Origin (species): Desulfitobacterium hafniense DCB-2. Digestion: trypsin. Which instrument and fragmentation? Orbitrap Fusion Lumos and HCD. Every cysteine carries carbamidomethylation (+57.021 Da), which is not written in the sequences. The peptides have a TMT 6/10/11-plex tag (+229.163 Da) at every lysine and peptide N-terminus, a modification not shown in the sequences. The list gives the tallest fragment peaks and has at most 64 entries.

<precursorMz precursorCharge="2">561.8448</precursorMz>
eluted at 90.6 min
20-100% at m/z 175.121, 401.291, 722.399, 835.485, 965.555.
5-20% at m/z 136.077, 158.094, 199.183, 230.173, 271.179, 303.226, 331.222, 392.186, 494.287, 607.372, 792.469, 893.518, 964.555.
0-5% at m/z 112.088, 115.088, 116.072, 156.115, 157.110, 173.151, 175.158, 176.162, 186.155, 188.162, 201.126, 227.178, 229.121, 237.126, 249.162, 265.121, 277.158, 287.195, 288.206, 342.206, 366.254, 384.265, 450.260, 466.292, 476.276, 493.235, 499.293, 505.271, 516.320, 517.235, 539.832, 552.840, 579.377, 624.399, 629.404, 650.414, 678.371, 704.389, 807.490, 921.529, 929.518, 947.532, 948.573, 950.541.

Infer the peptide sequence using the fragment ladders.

The precursor m/z of 561.8448 at charge 2+ translates to a neutral mass of 1121.675 Da.

Stepping through the y ions from the C-terminus, beginning from water plus a proton (19.018):
y1 175.121: +156.103 = R
y2 288.206: +113.085 = L/I
y3 401.291: +113.085 = L/I
y4 516.320: +115.029 = D
y5 629.404: +113.084 = L/I
y6 792.469: +163.065 = Y
From the last y ion to the whole peptide (MH+): 330.21 = T with the terminal +229.16

b ions: N-terminus first, starting mass one proton (1.007):
b1 331.222: +330.215 = T with the terminal +229.16
b2 494.287: +163.065 = Y
b3 607.372: +113.085 = L/I
b4 722.399: +115.027 = D
b5 835.485: +113.086 = L/I
b6 948.573: +113.088 = L/I
How far from the last b ion to MH+ minus water? 156.10 = R

This spectrum was matched to TYIDLIR, which has a computed mass of 1121.665 Da. The ladders do not distinguish L from I.

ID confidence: near certain
Peak annotations: 175.121 y1 | 288.206 y2 | 401.291 y3 | 516.320 y4 | 629.404 y5 | 792.469 y6 | 331.222 b1 | 494.287 b2 | 607.372 b3 | 722.399 b4 | 835.485 b5 | 948.573 b6 | 157.110 y1-H2O | 158.094 y1-NH3 | 271.179 y2-NH3 | 384.265 y3-NH3 | 499.293 y4-NH3 | 476.276 b2-H2O | 704.389 b4-H2O | 303.226 a1 | 466.292 a2 | 579.377 a3 | 807.490 a5 | 552.840 p-H2O(2+) | 199.183 LI-CO internal | 201.126 ID-CO internal | 227.178 LI internal | 229.121 ID internal | 249.162 YI-CO internal | 277.158 YI internal | 342.206 IDL internal | 392.186 YID internal | 505.271 YIDL internal | 112.088 immonium R-NH3 | 136.077 immonium Y | 230.173 cleaved tag